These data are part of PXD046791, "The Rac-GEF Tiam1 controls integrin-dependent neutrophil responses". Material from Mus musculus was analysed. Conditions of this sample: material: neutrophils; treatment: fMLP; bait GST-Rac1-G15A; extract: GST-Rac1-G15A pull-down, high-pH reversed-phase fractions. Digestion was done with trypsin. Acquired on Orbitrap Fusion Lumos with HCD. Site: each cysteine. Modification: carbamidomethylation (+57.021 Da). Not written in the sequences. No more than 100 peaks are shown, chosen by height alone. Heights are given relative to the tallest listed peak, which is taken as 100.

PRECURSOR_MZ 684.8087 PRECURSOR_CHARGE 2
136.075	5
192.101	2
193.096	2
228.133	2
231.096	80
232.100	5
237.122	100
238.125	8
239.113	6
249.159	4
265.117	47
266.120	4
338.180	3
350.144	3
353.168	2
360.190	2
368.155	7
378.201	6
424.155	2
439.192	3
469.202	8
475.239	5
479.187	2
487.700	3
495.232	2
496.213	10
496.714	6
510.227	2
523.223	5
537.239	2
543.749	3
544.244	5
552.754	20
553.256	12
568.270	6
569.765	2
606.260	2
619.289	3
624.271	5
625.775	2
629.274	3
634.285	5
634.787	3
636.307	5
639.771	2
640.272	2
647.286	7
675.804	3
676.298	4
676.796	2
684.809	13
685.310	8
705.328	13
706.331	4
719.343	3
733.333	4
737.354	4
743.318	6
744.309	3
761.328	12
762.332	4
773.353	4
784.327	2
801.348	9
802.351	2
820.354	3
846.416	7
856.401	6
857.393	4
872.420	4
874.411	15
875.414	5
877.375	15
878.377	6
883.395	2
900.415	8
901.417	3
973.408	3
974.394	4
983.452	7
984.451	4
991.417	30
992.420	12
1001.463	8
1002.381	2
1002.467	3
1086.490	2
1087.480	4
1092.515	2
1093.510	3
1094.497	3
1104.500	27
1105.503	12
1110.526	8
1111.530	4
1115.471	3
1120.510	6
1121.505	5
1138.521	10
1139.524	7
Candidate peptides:
1. TYLNGDHVTHPD (99%)
PTMs: none; Elemental formula: C59H85N17O21; Monoisotopic mass: 1367.6106 Da; Bonds covered: 10 of 11; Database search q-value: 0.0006; Protein match: Glutathione S-transferase class-mu 26 kDa isozyme (P08515); Residues: 141-152; Taxon: Schistosoma japonicum; Order not shown by the fragments: P11-D12
Assignments: 136.075 Y immonium | 228.133 int. LN | 231.096 y2 | 232.100 y2 isotope | 237.122 a2 | 238.125 a2 isotope | 239.113 int. TH | 265.117 b2 | 266.120 b2 isotope | 338.180 int. HVT | 350.144 y3-H2O | 353.168 y6++ | 360.190 b3-H2O | 368.155 y3 | 378.201 b3 | 424.155 int. NGDH | 439.192 y8++ | 469.202 y4 | 475.239 int. HVTH | 487.700 y9-NH3++ | 496.213 y9++ | 496.714 y9++ isotope | 543.749 y10-H2O++ | 544.244 y10-NH3++ | 552.754 y10++ | 553.256 y10++ isotope | 568.270 y5 | 569.765 b10++ | 625.775 y11-NH3++ | 634.285 y11++ | 634.787 y11++ isotope | 675.804 p-H2O++ | 676.298 p-NH3++ | 676.796 p-NH3++ isotope | 684.809 p++ | 685.310 p++ isotope | 705.328 y6 | 706.331 y6 isotope | 773.353 a7 | 784.327 b7-NH3 | 801.348 b7 | 802.351 b7 isotope | 820.354 y7 | 872.420 a8 | 877.375 y8 | 878.377 y8 isotope | 883.395 b8-NH3 | 900.415 b8 | 901.417 b8 isotope | 973.408 y9-H2O | 974.394 y9-NH3 | 983.452 b9-H2O | 984.451 b9-H2O isotope | 991.417 y9 | 992.420 y9 isotope | 1001.463 b9 | 1002.467 b9 isotope | 1086.490 y10-H2O | 1087.480 y10-NH3 | 1104.500 y10 | 1105.503 y10 isotope | 1110.526 a10 | 1111.530 a10 isotope | 1120.510 b10-H2O | 1121.505 b10-H2O isotope | 1138.521 b10 | 1139.524 b10 isotope